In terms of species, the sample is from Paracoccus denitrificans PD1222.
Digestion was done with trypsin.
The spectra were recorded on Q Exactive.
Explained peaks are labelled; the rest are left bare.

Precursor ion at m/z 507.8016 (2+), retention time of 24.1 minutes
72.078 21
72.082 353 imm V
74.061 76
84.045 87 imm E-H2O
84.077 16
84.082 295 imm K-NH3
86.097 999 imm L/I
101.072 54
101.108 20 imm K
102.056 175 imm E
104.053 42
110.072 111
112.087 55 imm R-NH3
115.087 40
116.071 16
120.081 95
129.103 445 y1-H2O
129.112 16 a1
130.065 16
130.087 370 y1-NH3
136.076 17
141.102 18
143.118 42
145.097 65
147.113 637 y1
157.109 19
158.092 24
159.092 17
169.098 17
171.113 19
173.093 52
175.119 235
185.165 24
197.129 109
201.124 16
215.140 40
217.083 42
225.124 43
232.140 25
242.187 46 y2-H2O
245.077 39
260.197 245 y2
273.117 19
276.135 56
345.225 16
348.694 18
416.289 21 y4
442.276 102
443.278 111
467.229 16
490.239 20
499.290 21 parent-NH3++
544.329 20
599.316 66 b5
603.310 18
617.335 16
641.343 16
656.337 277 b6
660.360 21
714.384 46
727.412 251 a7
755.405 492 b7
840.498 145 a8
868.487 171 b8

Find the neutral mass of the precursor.
1013.589 Da, from (m/z − 1.00728) × 2.

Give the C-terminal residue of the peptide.
Lysine, symbol K.

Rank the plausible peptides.
RLEAEGVIK
Chance of being right: 99%
Competing matches: none in contention